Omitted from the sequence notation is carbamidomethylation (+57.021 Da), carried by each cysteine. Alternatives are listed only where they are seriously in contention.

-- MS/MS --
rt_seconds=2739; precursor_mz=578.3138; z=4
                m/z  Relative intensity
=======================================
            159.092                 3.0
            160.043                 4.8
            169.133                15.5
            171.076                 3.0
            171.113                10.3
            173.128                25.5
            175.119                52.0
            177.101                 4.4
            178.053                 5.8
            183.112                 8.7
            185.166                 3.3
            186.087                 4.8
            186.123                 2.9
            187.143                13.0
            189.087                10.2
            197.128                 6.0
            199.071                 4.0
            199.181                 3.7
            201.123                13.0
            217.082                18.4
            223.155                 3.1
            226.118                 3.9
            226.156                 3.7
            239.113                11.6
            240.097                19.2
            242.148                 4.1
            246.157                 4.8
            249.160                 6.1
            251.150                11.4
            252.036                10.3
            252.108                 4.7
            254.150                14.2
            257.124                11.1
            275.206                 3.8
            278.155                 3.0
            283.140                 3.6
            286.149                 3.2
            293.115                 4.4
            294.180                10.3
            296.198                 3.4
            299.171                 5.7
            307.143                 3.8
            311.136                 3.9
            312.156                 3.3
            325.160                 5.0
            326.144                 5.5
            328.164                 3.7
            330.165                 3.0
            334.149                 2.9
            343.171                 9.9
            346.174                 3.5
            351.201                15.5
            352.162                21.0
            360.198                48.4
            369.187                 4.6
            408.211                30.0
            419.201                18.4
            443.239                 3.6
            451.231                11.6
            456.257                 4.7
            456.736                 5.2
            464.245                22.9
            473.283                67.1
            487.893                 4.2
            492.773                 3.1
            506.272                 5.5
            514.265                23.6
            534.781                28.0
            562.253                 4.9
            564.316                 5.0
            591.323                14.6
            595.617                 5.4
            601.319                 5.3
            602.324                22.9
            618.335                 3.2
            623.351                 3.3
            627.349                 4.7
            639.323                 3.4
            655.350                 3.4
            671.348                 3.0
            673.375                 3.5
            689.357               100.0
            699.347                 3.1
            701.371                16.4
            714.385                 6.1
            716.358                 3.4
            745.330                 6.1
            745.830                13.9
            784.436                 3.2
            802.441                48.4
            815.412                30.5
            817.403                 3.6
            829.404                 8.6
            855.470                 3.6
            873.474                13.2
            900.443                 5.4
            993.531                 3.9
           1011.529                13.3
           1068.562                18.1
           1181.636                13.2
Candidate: VDHVIHNPVGIQQALSELGQR (99%)
Modified residues: none | Theoretical neutral mass: 2309.2240 Da | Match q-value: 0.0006 | Measured neutral mass: 2309.226 Da
Fragment annotation: 175.119 y(1) | 360.198 y(3) | 473.283 y(4) | 602.324 y(5) | 689.357 y(6) | 802.441 y(7) | 873.474 y(8) | 352.162 b(3) | 451.231 b(4) | 226.118 b(4)^2+ | 564.316 b(5) | 701.371 b(6) | 815.412 b(7) | 408.211 b(7)^2+ | 456.736 b(8)^2+ | 1011.529 b(9) | 506.272 b(9)^2+ | 1068.562 b(10) | 534.781 b(10)^2+ | 1181.636 b(11) | 591.323 b(11)^2+ | 655.350 b(12)^2+ | 286.149 y(2)-NH3 | 343.171 y(3)-NH3 | 456.257 y(4)-NH3 | 671.348 y(6)-H2O | 784.436 y(7)-H2O | 855.470 y(8)-H2O | 334.149 b(3)-H2O | 993.531 b(9)-H2O | 673.375 a(6) | 169.133 int PV-CO | 171.113 int GI | 173.128 int LS-CO | 183.112 int LS-H2O | 186.087 int GQ | 189.087 int SE-CO | 197.128 int PV | 199.071 int SE-H2O | 201.123 int LS | 217.082 int SE | 223.155 int IH-CO | 242.148 int IQ | 251.150 int IH | 252.108 int HN | 254.150 int PVG | 257.124 int QQ | 299.171 int GIQ | 312.156 int LSE-H2O | 328.164 int QQA | 330.165 int LSE | 623.351 int PVGIQQ

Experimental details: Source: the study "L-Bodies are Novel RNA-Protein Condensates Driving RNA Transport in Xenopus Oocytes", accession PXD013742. Sample from Xenopus laevis. The study isolates L-bodies, RNA-protein condensates involved in RNA localization in Xenopus oocytes, and characterizes their proteome. Cross-linked stage II oocyte lysate was separated by size-exclusion chromatography, and void-volume fraction pools were immunoprecipitated with antibodies against an hnRNP protein or Staufen, or with control IgG, for LC-MS/MS. Experimental condition: material: oocyte lysate, cross-linked, size-exclusion void-volume fractions; time: stage II oocyte. Digestion: trypsin. Mass spectrometer: Q Exactive.